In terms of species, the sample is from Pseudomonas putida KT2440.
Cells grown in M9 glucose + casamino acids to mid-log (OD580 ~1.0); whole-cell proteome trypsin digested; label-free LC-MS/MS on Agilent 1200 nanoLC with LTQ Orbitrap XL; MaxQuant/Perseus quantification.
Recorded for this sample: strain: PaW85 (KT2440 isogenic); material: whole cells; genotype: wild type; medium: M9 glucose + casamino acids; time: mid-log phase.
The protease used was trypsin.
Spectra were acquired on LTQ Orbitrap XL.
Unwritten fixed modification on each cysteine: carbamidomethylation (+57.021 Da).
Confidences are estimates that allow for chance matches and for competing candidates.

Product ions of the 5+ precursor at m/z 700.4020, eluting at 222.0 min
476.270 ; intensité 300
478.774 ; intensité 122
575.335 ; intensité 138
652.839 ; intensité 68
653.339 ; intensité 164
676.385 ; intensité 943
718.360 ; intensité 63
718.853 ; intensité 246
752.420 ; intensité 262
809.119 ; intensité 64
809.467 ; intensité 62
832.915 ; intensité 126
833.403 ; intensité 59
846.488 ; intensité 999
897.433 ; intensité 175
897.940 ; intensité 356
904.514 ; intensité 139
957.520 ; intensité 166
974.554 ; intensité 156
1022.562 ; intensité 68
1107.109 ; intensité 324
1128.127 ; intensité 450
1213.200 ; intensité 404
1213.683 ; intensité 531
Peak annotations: y4 476.27, y5 +V 575.34, y6 +T 676.39, y8 +GI 846.49, y9 +Q 974.55, y19++ 1022.56, b20++ 1128.13, b20+++ 752.42, b22++ +IG 1213.20, b22+++ 809.12, y9-NH3 957.52, y9-H2O++ 478.77
First choice: LVTAIIKPFKLDDVRESLSEIGVQGITVTEVK
Confidence: 0.90
Modified residues: none
Elemental formula: C158H269N39O49
Precursor mass error: -0.6 ppm
Intensity explained: 64%
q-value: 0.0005
Protein: Activator of NRII(GlnL/NtrB) phosphatase (glnK, Q88CE7)
Order taken from the database: L1-D13, V14-E20, I21-G22, G25-I26, T29-K32